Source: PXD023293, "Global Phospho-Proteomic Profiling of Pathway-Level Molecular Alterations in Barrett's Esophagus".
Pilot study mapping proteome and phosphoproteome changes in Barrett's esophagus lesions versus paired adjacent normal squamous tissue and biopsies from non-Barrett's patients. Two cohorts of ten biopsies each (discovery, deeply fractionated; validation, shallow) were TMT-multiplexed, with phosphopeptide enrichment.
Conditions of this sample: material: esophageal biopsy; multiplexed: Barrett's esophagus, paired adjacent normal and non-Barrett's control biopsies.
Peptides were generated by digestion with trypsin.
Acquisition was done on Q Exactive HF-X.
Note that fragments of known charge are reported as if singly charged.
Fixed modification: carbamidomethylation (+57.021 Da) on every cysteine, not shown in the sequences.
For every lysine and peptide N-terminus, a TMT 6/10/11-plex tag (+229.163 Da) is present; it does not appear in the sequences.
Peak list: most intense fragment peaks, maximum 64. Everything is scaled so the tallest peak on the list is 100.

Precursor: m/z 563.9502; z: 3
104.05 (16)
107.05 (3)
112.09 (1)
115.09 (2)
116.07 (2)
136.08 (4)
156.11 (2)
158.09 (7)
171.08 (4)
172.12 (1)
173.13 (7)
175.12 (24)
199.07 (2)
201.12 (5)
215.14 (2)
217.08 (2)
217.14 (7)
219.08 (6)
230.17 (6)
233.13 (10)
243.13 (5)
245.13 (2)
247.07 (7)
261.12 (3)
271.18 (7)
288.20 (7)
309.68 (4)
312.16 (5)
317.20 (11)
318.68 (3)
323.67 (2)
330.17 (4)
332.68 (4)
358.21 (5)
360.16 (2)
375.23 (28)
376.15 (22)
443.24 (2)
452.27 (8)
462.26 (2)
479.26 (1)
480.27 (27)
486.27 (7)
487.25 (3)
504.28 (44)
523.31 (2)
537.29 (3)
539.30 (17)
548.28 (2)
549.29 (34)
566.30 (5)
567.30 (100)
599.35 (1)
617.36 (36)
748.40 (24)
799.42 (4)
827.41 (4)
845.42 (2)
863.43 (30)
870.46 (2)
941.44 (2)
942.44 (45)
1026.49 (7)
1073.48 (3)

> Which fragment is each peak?
ion	m/z
y1 +R	175.12
y2 +I	288.20
y3 +S	375.23
y4 +E	504.28
y5 +L	617.36
y6 +M	748.40
y7 +D	863.43
y8 +Y	1026.49
b1 +S	317.20
b2 +Y	480.27
b3 +S	567.30
b5 +PY	827.41
b6 +D	942.44
b7 +M	1073.48
y1-17	158.09
y2-17	271.18
y3-17	358.21
y4-18	486.27
y4-17	487.25
y5-18	599.35
y7-18	845.42
b2-18	462.26
b3-18	549.29
a2	452.27
a3	539.30
a5	799.42
int(SI-28)	173.13
int(ES-18)	199.07
int(SI)	201.12
int(LE-28)	215.14
int(ES)	217.08
int(ML-28)	217.14
int(DM-28)	219.08
int(PY-28)	233.13
int(LE)	243.13
int(ML)	245.13
int(DM)	247.07
int(PY)	261.12
int(LES-18)	312.16
int(LES)	330.17
int(DML)	360.16
int(PYD)	376.15
M immonium	104.05
R-17 immonium	112.09
Y immonium	136.08
tag ion	230.17

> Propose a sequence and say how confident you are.
SYSPYDMLESIR (confidence 99%)

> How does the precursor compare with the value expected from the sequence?
theoretical_mz=563.9500; error=+0.3 ppm.

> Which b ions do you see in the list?
b1, b2, b3, b5, b6 and b7.

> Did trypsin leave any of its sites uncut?
None were missed.

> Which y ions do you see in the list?
y1, y2, y3, y4, y5, y6, y7 and y8.